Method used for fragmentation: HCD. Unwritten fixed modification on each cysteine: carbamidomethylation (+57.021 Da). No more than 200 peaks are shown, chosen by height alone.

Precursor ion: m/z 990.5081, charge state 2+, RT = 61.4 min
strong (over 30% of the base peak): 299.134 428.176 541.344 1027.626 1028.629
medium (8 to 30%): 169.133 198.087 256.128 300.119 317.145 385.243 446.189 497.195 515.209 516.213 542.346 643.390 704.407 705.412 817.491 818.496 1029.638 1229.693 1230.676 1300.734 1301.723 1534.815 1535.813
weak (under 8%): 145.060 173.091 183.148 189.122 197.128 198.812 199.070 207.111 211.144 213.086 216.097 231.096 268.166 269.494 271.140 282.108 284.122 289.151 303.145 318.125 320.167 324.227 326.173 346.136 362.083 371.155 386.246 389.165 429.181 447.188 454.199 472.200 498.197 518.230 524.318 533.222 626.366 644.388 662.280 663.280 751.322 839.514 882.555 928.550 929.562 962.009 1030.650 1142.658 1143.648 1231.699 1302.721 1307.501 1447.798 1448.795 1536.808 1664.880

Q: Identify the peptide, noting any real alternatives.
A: [Carbamyl]-TATESFASDPILYRPVAV
Certainty: confident

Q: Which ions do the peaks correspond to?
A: 189.122: y2 | 385.243: y4 | 541.344: y5 | 704.407: y6 | 817.491: y7 | 1027.626: y9 | 1142.658: y10 | 1229.693: y11 | 1300.734: y12 | 1447.798: y13 | 1534.815: y14 | 145.060: b1 | 216.097: b2 | 317.145: b3 | 446.189: b4 | 533.222: b5 | 751.322: b7 | 524.318: y5-NH3 | 198.087: b2-H2O | 299.134: b3-H2O | 428.176: b4-H2O | 515.209: b5-H2O | 662.280: b6-H2O | 289.151: a3 | 169.133: internal-PV-CO | 173.091: internal-AT | 183.148: internal-PI-CO | 197.128: internal-PV | 211.144: internal-PI | 213.086: internal-DP | 231.096: internal-TE | 268.166: internal-PVA | 282.108: internal-SDP-H2O | 300.119: internal-SDP | 324.227: internal-PIL | 371.155: internal-ASDP | 389.165: internal-ATES | 643.390: internal-PILYR | 386.246: y4 isotope | 429.181: b4-H2O isotope | 447.188: b4 isotope | 516.213: b5-H2O isotope | 542.346: y5 isotope | 644.388: internal-PILYR isotope | 663.280: b6-H2O isotope | 705.412: y6 isotope | 818.496: y7 isotope | 1028.629: y9 isotope | 1029.638: y9 2nd isotope | 1030.650: y9 3rd isotope | 1535.813: y14 isotope | 1536.808: y14 2nd isotope

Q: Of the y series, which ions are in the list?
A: y2, y4, y5, y6, y7, y9, y10, y11, y12, y13 and y14.